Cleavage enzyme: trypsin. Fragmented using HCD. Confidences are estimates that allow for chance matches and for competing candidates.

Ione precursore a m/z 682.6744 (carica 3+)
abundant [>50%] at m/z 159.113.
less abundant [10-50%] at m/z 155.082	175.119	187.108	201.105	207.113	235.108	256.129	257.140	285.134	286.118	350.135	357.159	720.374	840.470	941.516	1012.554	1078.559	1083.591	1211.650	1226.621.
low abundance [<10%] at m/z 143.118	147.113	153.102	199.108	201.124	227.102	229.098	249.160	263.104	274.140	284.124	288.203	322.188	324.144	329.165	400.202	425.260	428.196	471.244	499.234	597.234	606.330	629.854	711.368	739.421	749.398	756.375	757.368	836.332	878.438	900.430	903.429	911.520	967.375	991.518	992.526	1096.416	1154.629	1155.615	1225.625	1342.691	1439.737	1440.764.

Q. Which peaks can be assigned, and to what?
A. 175.119 [y1] | 288.203 [y2] | 425.260 [y3] | 739.421 [y6] | 840.470 [y7] | 941.516 [y8] | 1012.554 [y9] | 1083.591 [y10] | 1154.629 [y11] | 1211.650 [y12] | 606.330 [y12 2+] | 1342.691 [y13] | 1439.737 [y14] | 720.374 [y14 2+] | 187.108 [b2] | 274.140 [b3] | 711.368 [y14-H2O 2+] | 256.129 [b3-H2O] | 159.113 [a2] | 201.105 [internal PM-CO] | 207.113 [internal SF-CO] | 229.098 [internal PM] | 235.108 [internal SF] | 263.104 [internal FD] | 284.124 [internal DAP] | 350.135 [internal SFD] | 357.159 [internal APMG] | 428.196 [internal PMGAA] | 499.234 [internal PMGAAA]

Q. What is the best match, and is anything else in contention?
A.
1. SVSFDAPMGAAATTSNLHIR [99%]

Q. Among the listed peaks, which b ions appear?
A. b2 and b3.